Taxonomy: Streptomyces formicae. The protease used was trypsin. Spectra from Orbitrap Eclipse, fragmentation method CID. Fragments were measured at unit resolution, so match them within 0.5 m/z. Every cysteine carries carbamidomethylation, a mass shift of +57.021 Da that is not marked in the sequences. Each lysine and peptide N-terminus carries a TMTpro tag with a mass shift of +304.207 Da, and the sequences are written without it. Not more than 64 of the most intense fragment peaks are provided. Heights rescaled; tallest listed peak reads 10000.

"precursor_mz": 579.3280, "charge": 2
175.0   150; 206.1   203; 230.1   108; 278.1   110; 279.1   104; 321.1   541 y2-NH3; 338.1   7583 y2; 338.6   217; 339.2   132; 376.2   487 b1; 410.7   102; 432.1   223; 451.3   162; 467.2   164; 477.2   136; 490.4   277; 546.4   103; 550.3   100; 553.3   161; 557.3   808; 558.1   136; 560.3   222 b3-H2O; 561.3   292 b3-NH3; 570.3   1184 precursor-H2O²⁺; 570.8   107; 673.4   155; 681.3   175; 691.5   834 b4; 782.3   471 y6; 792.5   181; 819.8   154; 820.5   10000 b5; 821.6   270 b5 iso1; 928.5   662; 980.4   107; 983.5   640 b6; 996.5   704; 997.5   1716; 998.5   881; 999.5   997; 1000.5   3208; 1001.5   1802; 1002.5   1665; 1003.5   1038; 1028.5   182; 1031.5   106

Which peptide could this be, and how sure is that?
ATTIEYR - firm

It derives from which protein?
2-hydroxyhepta-2,4-diene-1,7-dioate isomerase (KY5_2588c, A0A291Q7V5), residues 5 to 11.

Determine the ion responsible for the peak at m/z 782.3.
m/z 782.3 corresponds to y6, i.e. the last 6 residues (TTIEYR), charge 1+.